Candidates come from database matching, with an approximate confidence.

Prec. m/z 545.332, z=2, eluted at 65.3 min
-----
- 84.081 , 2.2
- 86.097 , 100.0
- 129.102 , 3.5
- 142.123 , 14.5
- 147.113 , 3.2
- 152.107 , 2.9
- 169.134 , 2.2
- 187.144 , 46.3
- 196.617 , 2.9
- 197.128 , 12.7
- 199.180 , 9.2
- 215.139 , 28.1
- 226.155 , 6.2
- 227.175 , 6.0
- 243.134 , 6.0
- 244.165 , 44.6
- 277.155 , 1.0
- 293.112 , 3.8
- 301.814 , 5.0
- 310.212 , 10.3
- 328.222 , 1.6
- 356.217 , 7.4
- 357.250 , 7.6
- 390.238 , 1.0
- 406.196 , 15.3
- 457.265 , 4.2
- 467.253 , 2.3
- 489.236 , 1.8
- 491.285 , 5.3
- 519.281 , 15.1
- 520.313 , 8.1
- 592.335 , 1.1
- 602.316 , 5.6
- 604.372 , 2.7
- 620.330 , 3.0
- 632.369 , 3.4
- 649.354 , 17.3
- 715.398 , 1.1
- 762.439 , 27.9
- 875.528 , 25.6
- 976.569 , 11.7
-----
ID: ITIIEYLPK (confident)
Modified residues: none | Formula: C53H88N10O14 | Cleavages seen: 8 of 8 | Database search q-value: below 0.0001 | Protein match: Pre-mRNA-splicing factor RSE1 (SMACR_08834, A0A8S8Z9V9) | Position in protein: 93-101 | Protein's organism: Sordaria macrospora | Order not shown by the fragments: none
Ion assignments:
84.081	immonium K-NH3
86.097	immonium L/I
129.102	y1-H2O
147.113	y1
187.144	a2
197.128	b2-H2O
199.180	int(II-CO)
215.139	b2
226.155	y2-H2O
227.175	int(II)
243.134	int(IE)
244.165	y2
277.155	int(YL)
293.112	int(EY)
310.212	b3-H2O
328.222	b3
356.217	int(IIE)
357.250	y3
406.196	int(IEY)
457.265	int(TIIE)
519.281	int(IIEY)
520.313	y4
649.354	y5
715.398	b6-H2O
762.439	y6
875.528	y7
976.569	y8

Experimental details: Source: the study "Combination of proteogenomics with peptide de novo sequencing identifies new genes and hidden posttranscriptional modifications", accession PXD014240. Taxonomy: Sordaria macrospora. Proteins were subjected to digestion with trypsin.